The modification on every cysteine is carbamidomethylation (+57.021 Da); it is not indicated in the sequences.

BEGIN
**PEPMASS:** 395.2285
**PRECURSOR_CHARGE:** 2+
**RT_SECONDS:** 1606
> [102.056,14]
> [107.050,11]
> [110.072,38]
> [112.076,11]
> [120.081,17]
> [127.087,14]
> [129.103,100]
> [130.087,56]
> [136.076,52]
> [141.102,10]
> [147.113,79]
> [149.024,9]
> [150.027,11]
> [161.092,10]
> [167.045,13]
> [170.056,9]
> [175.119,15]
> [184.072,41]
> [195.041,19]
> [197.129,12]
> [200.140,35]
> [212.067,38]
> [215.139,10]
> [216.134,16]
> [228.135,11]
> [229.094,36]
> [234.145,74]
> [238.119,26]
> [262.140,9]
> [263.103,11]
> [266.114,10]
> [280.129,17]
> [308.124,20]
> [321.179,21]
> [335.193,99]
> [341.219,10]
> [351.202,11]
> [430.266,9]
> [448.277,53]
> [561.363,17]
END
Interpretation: NNLLTSK (0.99)
PTMs: none; Elemental formula: C33H60N10O12; Monoisotopic mass: 788.4392 Da; Matched intensity: 61%; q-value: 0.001; Observed mass: 788.442 Da
What each peak is: y1-H2O 129.103 | y1-NH3 130.087 | y1 147.113 | int(LT-H2O) 197.129 | int(NL-CO) 200.140 | b2-NH3 212.067 | int(LT) 215.139 | y2-H2O 216.134 | int(NL) 228.135 | b2 229.094 | y2 234.145 | y3 335.193 | int(NLL) 341.219 | y4-H2O 430.266 | y4 448.277 | y5 561.363

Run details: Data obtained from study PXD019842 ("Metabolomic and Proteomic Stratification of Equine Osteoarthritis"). Taxonomy: Equus caballus. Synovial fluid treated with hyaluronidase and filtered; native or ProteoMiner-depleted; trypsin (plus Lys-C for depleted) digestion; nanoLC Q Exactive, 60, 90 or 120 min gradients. Conditions of this sample: material: synovial fluid; extract: ProteoMiner depleted. Enzyme used for proteolysis: trypsin. Analysis was carried out on Q Exactive.